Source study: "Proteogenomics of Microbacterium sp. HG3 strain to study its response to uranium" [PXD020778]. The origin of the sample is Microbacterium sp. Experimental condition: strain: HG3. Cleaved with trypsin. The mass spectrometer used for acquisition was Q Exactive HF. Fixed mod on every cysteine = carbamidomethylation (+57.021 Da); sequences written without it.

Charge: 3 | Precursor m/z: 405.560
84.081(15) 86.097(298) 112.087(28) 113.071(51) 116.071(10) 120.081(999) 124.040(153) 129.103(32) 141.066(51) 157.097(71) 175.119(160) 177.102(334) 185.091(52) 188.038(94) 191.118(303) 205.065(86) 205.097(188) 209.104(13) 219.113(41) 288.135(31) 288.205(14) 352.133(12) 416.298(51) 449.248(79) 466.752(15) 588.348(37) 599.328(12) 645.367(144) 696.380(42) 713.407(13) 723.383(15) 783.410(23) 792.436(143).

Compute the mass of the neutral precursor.
The m/z less the proton mass (1.00728), all multiplied by 3, is 1213.658 Da.

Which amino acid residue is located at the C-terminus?
R, that is, arginine.

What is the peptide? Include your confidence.
GFLPSPGRVER
Est. probability: 99%
Alternative assignments: n/a

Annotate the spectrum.
86.097 [imm. L/I], 112.087 [imm. R-NH3], 120.081 [imm. F], 157.097 [int(PS-CO)], 175.119 [y1], 177.102 [a2], 185.091 [int(PS)], 205.097 [b2], 449.248 [y8 2+], 696.380 [y6-NH3], 713.407 [y6], 783.410 [y7-NH3]
Likely interfering peptide: AFGM[+15.9949]FGGDKLR (3+), giving 219.113 [b2], 288.205 [y2], 416.298 [y3], 588.348 [y5], 645.367 [y6], 792.436 [y7]